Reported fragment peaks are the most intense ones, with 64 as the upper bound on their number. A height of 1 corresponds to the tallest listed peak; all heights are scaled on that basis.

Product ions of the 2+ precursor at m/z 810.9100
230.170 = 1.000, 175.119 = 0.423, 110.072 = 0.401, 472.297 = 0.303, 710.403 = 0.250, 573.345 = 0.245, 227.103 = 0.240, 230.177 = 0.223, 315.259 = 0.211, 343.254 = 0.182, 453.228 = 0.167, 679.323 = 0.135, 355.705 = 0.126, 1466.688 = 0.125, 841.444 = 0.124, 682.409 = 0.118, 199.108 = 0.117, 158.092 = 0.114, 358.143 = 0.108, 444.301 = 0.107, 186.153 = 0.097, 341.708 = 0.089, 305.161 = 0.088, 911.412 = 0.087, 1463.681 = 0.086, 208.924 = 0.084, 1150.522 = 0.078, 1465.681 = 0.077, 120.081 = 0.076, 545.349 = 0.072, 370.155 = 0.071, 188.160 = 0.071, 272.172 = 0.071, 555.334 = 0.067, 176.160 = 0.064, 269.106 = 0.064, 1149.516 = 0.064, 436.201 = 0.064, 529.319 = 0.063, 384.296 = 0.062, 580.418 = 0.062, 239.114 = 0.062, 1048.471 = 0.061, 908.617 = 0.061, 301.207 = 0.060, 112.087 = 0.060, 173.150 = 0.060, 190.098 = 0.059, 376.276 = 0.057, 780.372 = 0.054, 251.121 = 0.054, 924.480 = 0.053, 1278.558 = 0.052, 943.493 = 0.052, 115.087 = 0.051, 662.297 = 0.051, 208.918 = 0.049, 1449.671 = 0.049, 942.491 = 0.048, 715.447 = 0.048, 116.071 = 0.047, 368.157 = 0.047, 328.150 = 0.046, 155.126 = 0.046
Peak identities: y1 +R 175.119, y3 +MF 453.228, y5 +PE 679.323, y6 +T 780.372, y7 +M 911.412, y8 +H 1048.471, y9 +T 1149.516, y10 +E 1278.558, b1 +[TMT6plex]-L 343.254, b2 +E 472.297, b3 +T 573.345, b4 +H 710.403, b5 +M 841.444, b6 +T 942.491, y1-NH3 158.092, y2-NH3 305.161, y3-NH3 436.201, y5-NH3 662.297, b3-H2O 555.334, b6-H2O 924.480, a1 315.259, a2 444.301, a3 545.349, a4 682.409, internal-TP 199.108, internal-PE 227.103, internal-TH 239.114, internal-HM 269.106, internal-TPE 328.150, internal-PEM 358.143, internal-ETH 368.157, internal-THM 370.155, immonium H 110.072, immonium R-NH3 112.087, immonium F 120.081, intact tag 230.170, b6 isotope 943.493, y9 isotope 1150.522
Likeliest peptide: [TMT6plex]-LETHMTPEMFR
Confidence: high, 99%
Calculated mass: 1619.8003 Da; Intensity explained: 74%; Cleavages seen: 8 of 10; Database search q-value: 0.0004

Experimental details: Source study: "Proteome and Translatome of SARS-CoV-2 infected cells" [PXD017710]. Organism(s): Homo sapiens. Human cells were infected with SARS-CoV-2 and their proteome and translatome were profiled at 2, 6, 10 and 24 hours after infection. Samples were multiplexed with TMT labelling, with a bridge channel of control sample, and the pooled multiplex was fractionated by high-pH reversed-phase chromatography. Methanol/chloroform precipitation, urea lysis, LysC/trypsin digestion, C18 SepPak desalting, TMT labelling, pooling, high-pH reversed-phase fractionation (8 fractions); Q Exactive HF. The protease here was trypsin. Instrument: Q Exactive HF, HCD.